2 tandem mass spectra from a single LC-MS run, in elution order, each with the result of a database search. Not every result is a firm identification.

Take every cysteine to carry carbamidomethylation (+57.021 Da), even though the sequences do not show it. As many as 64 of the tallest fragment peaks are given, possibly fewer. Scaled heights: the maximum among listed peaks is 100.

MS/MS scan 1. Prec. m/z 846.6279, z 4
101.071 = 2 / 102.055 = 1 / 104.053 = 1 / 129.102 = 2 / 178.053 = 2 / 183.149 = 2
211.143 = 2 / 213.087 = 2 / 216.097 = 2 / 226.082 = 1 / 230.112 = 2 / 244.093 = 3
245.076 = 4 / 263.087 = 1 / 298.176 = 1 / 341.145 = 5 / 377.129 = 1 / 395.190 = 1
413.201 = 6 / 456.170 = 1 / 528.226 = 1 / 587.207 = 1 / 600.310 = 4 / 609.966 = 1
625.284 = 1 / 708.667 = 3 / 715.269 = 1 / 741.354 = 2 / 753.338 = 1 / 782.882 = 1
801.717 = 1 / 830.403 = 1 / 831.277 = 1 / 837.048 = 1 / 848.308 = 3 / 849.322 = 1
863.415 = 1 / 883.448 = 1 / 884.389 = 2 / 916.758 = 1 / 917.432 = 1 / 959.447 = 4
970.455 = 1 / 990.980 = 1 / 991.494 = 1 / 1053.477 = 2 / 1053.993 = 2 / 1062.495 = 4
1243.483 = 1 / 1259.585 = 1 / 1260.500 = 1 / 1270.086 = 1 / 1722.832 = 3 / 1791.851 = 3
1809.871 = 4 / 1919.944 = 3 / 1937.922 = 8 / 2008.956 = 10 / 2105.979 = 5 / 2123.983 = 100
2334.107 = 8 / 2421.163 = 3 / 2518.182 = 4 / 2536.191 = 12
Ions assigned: no assignments
First choice: unassigned
Measured neutral mass: 3382.482 Da

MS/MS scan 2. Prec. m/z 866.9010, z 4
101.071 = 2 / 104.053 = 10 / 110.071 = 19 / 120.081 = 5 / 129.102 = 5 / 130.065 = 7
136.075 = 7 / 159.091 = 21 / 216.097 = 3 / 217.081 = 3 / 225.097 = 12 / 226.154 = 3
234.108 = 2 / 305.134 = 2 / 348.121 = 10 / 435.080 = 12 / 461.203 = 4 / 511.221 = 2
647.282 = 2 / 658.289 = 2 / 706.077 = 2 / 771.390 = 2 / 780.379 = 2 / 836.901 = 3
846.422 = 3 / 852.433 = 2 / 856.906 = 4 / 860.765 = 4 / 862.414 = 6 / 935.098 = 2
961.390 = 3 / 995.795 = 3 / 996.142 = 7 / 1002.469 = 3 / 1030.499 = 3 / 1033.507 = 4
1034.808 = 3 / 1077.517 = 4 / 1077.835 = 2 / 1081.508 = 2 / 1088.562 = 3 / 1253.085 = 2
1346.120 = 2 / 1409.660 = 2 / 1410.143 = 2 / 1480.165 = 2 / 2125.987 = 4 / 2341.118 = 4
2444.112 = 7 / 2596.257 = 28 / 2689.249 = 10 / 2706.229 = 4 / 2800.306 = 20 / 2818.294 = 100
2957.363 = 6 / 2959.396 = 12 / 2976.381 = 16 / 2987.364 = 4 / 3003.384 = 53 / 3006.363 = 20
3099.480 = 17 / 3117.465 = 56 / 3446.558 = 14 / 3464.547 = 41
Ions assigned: no assignments
First choice: no confident match
Measured neutral mass: 3463.575 Da

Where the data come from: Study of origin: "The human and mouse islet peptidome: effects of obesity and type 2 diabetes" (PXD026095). Species in the dataset: Homo sapiens and Mus musculus. The analysis was done without digesting the sample with a protease. Acquired on Q Exactive.